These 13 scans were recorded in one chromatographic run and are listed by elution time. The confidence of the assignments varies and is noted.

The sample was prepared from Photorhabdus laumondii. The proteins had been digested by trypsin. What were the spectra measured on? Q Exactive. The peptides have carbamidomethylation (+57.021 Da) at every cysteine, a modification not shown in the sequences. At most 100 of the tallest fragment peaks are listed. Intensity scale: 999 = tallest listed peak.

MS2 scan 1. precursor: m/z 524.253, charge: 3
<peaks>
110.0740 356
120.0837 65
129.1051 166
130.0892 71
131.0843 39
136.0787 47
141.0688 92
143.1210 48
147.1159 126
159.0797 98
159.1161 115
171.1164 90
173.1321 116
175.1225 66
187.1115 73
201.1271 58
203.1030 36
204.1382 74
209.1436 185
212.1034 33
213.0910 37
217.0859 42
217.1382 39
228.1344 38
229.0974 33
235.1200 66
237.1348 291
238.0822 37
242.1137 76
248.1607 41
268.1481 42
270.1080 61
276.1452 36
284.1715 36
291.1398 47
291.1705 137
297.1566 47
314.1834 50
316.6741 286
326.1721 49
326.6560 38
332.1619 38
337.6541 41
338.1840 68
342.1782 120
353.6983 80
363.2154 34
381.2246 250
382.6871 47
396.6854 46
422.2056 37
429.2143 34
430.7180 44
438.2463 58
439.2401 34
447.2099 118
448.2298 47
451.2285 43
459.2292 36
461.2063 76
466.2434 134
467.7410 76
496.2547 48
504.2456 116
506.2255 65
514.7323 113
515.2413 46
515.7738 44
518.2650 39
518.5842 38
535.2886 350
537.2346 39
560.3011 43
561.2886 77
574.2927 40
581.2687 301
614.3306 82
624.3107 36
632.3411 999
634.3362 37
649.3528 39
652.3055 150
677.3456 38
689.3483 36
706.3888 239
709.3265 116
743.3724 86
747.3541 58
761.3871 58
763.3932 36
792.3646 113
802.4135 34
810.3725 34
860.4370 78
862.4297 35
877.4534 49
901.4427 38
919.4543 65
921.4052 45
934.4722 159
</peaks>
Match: EYNKTGEALGTMEK (possible)
Peak identities: 129.1051 y1-H2O, 147.1159 y1, 447.2099 b8 2+, 860.4370 y8-H2O, 130.0892 y1-NH3, 430.7180 y8-H2O 2+, 574.2927 y11-NH3 2+, 518.2650 p-H2O 3+, 518.5842 p-NH3 3+, 276.1452 y2, 459.2292 y9-H2O 2+

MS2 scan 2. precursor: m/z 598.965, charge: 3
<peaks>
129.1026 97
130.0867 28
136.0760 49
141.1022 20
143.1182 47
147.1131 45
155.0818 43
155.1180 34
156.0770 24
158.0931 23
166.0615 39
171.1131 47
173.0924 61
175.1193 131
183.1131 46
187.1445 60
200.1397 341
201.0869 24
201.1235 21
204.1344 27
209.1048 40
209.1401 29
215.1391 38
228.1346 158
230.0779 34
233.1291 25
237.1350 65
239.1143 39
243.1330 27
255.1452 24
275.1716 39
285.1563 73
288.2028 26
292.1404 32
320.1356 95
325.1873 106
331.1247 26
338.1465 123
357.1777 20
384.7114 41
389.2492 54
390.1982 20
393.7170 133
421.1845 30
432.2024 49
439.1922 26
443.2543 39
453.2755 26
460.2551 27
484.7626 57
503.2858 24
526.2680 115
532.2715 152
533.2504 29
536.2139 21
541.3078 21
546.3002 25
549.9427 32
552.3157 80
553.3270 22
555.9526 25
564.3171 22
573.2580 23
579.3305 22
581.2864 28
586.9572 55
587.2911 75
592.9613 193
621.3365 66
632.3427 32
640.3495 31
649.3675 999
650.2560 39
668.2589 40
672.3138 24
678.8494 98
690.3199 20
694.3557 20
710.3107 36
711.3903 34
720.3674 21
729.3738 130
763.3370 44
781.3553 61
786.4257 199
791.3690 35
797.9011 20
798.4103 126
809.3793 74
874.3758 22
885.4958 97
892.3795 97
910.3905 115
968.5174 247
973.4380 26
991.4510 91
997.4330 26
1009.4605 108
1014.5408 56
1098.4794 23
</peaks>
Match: unidentified
Seems to contain ions of: NIGISAHIDAGK (2+), giving 147.1131 y1, 204.1344 y2, 228.1346 b2, 275.1716 y3, 285.1563 b3, 390.1982 y4, 503.2858 y5, 640.3495 y6, 798.4103 y8, 968.5174 y10

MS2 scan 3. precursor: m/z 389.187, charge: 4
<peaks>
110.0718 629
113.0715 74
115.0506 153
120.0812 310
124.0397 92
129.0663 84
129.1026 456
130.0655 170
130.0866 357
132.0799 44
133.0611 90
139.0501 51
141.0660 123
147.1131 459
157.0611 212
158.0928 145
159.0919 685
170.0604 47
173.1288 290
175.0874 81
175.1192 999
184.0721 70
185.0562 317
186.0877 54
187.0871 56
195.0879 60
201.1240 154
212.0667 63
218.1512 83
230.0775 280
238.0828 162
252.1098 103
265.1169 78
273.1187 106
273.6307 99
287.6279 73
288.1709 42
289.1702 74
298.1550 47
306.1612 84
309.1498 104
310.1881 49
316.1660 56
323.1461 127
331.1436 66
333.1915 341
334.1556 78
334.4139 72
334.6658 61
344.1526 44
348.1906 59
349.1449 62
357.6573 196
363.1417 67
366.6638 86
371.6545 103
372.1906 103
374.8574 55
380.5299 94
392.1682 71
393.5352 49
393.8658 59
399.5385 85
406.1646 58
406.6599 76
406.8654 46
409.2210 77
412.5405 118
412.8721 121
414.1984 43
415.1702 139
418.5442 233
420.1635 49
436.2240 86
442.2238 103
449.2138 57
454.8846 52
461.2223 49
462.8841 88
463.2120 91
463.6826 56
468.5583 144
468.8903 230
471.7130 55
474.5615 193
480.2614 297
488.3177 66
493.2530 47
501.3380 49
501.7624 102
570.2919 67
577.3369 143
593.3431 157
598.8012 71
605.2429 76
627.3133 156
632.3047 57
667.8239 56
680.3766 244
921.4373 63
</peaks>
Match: unassigned

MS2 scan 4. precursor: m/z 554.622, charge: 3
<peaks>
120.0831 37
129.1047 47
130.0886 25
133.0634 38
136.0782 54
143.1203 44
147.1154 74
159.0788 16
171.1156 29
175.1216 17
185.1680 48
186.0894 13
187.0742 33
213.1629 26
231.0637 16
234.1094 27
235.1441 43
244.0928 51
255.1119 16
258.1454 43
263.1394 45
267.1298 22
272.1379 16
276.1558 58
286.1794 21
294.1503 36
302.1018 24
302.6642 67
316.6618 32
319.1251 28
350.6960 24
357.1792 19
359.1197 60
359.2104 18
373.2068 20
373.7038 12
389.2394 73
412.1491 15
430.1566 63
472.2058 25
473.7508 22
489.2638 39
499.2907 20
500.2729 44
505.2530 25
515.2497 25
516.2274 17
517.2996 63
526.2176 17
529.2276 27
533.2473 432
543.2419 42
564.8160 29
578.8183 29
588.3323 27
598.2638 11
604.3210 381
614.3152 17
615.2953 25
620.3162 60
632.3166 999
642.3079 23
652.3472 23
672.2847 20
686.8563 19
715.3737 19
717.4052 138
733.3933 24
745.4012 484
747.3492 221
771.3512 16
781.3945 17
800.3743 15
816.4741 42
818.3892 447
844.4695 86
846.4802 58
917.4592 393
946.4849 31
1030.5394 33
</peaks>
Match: unknown

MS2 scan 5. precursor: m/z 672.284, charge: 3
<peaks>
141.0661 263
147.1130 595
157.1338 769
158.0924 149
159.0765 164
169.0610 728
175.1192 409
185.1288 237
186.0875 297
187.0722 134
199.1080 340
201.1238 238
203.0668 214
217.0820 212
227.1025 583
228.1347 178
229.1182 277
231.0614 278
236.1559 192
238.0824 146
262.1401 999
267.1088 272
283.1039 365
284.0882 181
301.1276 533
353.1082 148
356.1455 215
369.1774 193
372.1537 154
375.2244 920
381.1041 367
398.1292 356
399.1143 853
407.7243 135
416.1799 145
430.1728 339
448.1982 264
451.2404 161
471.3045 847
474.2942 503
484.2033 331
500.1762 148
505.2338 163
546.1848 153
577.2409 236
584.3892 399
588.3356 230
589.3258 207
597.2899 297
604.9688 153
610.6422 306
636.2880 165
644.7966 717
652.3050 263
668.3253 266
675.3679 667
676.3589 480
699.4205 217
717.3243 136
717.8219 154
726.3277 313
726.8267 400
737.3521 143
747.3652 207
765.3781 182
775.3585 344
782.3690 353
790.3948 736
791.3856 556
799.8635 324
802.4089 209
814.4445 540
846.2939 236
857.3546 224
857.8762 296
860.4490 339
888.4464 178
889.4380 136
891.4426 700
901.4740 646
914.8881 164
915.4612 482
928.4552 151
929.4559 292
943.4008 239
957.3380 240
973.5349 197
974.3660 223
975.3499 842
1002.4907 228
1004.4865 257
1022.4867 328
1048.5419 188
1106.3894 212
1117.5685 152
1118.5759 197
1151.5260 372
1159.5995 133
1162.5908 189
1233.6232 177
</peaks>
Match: no peptide assigned
Seems to contain ions of: EGNDFYHEMTDSNVLDK (3+), giving 147.1130 y1, 187.0722 b2, 262.1401 y2, 375.2244 y3, 474.2942 y4, 588.3356 y5, 675.3679 y6, 790.3948 y7, 891.4426 y8, 1022.4867 y9, 1151.5260 y10

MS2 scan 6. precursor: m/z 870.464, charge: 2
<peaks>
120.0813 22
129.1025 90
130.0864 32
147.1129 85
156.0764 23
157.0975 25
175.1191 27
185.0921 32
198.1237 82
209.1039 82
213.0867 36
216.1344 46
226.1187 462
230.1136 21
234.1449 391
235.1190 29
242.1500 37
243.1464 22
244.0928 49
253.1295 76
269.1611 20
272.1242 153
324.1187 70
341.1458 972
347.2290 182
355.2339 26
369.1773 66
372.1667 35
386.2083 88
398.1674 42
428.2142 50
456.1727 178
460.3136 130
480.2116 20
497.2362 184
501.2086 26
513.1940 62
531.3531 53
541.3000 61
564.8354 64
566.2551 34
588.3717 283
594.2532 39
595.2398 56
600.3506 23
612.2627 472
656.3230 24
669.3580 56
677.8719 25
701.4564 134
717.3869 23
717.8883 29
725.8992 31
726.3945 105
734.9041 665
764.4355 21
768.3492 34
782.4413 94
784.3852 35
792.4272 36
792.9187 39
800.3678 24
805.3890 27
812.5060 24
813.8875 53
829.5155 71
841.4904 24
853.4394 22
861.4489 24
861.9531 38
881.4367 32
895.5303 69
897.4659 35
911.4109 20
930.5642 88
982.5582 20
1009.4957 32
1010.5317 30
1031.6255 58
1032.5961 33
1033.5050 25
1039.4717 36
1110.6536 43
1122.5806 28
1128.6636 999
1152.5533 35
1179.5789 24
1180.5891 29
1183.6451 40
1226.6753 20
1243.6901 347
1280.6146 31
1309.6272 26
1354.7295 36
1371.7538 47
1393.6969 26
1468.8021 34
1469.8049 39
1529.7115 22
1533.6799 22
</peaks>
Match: unidentified

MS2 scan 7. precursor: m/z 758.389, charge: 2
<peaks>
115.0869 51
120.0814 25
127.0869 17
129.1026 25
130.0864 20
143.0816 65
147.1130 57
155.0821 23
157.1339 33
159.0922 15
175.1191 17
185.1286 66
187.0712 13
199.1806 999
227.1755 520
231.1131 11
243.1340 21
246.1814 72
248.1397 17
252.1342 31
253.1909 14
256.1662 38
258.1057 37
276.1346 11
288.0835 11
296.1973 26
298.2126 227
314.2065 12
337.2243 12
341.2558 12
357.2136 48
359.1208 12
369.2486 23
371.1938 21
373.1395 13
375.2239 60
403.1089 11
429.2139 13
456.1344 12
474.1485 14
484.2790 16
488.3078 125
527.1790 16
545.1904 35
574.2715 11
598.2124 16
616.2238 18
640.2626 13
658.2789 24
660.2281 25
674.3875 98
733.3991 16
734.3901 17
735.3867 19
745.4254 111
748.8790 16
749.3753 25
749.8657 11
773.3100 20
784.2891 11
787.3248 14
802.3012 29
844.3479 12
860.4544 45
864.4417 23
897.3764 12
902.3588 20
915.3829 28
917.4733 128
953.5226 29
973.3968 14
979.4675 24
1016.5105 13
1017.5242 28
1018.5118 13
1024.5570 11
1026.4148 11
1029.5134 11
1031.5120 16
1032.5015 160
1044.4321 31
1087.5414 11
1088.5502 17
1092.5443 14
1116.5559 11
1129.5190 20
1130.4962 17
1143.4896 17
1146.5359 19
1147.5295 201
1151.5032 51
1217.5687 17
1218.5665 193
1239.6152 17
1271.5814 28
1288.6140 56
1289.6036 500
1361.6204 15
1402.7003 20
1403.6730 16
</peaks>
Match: unknown

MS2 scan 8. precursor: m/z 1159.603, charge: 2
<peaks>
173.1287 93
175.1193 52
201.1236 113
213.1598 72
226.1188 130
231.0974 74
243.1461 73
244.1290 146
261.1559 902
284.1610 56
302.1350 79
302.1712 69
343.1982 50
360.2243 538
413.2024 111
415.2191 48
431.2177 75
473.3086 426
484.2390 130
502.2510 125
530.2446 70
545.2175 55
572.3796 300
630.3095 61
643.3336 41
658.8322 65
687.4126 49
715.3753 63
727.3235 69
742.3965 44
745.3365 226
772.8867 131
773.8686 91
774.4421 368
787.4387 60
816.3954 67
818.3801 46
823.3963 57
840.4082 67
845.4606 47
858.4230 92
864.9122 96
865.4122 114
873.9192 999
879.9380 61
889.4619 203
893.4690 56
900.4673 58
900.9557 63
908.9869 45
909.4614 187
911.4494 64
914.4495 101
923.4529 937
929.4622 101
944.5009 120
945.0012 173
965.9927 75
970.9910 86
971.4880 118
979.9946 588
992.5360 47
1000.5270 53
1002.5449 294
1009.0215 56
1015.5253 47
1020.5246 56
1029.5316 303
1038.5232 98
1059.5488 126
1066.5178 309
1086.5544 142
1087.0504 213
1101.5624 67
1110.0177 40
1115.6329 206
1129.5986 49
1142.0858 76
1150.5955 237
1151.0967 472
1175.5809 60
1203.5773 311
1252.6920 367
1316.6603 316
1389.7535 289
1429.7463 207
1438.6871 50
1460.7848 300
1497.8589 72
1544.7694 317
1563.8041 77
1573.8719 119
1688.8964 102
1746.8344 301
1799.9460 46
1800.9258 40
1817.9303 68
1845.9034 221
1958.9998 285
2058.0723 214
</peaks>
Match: no peptide assigned

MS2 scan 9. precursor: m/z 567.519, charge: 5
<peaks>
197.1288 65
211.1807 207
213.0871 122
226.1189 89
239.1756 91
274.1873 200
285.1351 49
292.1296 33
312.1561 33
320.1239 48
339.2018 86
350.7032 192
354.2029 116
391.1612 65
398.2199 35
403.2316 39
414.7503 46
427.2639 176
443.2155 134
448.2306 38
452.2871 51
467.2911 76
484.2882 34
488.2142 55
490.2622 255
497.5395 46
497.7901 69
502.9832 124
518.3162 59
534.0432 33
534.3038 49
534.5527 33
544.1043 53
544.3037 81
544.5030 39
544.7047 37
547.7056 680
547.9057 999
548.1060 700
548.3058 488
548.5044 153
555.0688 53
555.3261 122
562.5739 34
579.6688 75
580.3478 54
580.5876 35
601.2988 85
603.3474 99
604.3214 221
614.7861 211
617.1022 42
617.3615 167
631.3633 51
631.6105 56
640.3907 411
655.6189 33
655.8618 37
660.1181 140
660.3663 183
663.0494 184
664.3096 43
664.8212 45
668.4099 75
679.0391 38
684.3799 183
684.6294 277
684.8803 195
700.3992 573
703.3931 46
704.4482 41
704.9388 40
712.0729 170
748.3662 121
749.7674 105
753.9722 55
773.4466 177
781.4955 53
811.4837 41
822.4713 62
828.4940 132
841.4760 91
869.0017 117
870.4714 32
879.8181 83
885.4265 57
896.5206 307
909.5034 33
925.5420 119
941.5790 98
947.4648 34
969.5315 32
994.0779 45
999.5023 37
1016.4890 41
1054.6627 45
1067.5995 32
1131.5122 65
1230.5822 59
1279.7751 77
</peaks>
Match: not identified
Seems to contain ions of: QLALDTLDEVGVSWR (3+), giving 448.2306 y3, 604.3214 y5, 703.3931 y6, 947.4648 y8, 999.5023 b9

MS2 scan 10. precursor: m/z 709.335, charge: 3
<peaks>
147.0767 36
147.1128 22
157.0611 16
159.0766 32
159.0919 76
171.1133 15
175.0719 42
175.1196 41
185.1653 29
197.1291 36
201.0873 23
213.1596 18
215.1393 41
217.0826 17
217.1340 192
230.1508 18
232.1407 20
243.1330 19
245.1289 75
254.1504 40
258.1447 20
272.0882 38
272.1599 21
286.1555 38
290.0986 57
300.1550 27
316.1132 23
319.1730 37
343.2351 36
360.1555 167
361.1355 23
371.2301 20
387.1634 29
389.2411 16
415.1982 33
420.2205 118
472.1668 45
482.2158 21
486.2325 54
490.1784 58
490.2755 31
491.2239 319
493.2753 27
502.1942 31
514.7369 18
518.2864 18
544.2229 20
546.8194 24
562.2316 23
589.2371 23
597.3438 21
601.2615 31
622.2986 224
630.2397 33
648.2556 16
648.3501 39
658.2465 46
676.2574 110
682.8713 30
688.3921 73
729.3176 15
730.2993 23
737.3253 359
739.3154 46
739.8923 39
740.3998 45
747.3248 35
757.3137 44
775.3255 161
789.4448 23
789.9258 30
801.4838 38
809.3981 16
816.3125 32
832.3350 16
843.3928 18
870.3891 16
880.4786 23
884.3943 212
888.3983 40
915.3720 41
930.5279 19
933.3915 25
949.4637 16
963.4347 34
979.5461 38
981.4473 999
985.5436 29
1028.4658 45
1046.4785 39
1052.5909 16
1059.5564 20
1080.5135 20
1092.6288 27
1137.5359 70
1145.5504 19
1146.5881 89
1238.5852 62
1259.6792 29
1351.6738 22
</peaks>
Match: no confident match

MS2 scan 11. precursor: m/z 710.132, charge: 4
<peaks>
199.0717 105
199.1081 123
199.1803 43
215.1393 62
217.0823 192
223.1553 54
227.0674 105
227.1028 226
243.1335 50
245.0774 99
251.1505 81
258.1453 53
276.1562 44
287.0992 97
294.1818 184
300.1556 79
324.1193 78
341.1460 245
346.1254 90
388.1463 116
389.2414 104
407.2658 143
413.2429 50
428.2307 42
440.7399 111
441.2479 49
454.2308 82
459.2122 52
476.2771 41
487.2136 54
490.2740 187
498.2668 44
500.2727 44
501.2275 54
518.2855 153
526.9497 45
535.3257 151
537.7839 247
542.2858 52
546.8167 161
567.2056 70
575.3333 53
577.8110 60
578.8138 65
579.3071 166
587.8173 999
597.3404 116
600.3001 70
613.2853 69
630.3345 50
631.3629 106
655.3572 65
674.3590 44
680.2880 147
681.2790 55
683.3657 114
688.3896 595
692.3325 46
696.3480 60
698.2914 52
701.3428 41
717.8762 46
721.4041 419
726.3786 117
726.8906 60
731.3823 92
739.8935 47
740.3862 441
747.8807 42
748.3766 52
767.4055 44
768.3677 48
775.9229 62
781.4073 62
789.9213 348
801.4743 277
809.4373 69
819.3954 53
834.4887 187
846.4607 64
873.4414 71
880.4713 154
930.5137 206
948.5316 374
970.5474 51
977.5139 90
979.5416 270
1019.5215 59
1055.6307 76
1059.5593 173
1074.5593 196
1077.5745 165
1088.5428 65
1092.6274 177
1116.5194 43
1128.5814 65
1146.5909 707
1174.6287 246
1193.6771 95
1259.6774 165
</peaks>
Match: no peptide assigned

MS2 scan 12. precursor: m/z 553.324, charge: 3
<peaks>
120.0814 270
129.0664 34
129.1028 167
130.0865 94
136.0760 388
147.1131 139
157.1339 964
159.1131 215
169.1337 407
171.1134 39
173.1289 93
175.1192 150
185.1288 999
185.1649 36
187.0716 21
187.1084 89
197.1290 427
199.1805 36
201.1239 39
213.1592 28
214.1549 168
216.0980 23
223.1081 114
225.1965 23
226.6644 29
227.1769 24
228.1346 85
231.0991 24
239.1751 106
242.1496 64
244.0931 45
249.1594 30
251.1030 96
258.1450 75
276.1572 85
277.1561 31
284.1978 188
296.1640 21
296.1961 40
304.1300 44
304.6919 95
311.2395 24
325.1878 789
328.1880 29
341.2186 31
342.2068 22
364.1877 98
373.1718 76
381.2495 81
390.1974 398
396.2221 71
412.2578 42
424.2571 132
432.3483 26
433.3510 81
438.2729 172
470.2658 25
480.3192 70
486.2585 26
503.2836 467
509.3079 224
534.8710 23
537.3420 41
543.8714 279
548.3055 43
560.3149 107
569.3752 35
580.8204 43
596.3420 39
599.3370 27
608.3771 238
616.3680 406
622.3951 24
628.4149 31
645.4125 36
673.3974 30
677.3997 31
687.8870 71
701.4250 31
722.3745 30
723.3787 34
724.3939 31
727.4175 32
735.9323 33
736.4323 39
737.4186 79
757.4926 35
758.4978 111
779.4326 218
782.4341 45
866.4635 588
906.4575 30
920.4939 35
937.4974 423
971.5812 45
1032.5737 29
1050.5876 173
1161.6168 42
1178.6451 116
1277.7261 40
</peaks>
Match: not identified

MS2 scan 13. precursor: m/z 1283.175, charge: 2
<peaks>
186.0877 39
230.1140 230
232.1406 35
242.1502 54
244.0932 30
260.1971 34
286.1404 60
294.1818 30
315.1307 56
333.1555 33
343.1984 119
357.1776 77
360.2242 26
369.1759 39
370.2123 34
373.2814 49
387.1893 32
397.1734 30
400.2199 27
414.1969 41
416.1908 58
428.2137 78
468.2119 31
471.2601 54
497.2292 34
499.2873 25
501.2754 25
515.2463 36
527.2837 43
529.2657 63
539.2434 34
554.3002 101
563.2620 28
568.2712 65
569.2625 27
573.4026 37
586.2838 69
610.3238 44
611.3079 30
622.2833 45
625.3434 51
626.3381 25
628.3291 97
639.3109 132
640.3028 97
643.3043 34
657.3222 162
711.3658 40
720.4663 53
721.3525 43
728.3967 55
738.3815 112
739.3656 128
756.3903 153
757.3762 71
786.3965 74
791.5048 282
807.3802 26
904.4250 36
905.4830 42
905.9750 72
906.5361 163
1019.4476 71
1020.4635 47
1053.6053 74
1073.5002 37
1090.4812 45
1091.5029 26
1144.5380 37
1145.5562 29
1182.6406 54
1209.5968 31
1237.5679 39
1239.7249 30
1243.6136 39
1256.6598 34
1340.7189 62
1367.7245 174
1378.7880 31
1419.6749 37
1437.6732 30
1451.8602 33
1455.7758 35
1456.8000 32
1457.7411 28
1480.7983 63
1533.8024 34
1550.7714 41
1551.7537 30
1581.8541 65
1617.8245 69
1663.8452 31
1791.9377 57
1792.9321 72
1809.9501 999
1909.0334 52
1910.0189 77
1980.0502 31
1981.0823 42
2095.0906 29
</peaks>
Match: no peptide assigned